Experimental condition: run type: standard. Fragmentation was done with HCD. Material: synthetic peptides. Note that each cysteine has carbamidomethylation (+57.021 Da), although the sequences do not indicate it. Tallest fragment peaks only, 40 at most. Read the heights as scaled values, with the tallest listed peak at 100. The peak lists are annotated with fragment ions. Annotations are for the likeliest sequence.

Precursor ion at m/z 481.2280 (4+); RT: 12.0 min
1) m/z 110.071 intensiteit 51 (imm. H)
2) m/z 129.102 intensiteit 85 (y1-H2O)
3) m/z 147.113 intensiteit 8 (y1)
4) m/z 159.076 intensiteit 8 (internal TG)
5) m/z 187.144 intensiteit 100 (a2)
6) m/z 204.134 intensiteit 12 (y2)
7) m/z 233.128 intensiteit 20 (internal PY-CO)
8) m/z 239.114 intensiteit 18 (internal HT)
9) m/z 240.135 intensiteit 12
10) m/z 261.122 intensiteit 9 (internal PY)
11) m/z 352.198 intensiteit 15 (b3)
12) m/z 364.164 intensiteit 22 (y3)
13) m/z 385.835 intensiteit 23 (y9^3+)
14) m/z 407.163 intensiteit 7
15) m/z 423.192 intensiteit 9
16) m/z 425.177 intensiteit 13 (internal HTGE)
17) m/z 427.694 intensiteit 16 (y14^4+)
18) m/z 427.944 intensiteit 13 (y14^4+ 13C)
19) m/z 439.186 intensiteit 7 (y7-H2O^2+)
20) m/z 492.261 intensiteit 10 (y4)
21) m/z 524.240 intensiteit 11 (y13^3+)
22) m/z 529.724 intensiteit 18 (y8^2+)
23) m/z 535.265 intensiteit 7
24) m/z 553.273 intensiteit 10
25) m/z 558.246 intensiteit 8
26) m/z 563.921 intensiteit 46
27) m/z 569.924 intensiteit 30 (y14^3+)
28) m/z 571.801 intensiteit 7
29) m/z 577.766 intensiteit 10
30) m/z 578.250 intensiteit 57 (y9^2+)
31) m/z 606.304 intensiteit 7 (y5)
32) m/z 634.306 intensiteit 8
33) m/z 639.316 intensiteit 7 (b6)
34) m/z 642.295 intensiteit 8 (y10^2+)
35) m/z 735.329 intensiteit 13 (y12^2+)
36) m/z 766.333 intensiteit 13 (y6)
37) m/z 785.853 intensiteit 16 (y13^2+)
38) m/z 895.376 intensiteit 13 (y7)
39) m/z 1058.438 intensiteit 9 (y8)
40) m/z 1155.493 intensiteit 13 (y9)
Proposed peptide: TIHTGEKPYECNKCGK (prob. 99%)
PTMs: only the fixed ones | Precursor mass error: +0.4 ppm | Precursor neutral mass: 1920.883 Da | Stretches of unproven order: T1-I2, G5-E6